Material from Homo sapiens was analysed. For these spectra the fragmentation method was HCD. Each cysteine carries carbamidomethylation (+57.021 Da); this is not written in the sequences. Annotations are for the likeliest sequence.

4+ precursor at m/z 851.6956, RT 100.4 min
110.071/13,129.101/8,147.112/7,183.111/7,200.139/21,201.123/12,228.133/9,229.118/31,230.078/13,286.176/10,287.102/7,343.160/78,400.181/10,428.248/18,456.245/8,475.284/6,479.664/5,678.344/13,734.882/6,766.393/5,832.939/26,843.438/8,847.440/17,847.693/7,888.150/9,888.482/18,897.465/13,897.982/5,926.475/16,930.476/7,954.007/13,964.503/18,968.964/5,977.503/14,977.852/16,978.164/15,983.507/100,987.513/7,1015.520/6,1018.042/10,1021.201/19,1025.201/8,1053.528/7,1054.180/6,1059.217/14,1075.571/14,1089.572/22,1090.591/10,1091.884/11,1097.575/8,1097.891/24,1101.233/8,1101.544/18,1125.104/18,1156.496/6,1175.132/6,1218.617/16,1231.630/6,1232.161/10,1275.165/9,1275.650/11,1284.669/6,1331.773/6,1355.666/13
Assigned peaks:
Imm-H 110.07
y1-18 129.10
y1 147.11
internal NL-28 200.14
a2 201.12
internal NL 228.13
b2 229.12
internal DN 230.08
b3 343.16
internal DNLG 400.18
a4 428.25
b4 456.25
y4 475.28
y12^2 678.34
y13^2 734.88
y15^2 832.94
precursor-17^4 847.44
precursor-17^4 isotope 847.69
y24^3 888.15
y24^3 isotope 888.48
y16^2 897.47
y25^3 926.48
y17^2 954.01
y26^3 964.50
y27^3 983.51
y9-17 1015.52
y18^2 1018.04
y28^3 1021.20
y29^3 1059.22
y19^2 1075.57
y10 1089.57
y30^3 1097.58
y20^2 1125.10
y11 1218.62
y23^2 1275.17
y12 1355.67
Ranking:
- LDNLGNDLSNVVDKLEPVLHEGLETVDNTLK (secure)
Modifications: none
Formula: C147H243N39O53
Monoisotopic mass: 3402.7518 Da
Error: +0.4 ppm
Cleavages seen: 20 of 30
Organism: Homo sapiens
Residues whose order the peaks leave open: S9-V11, P17-V18, G22-D27, N28-L30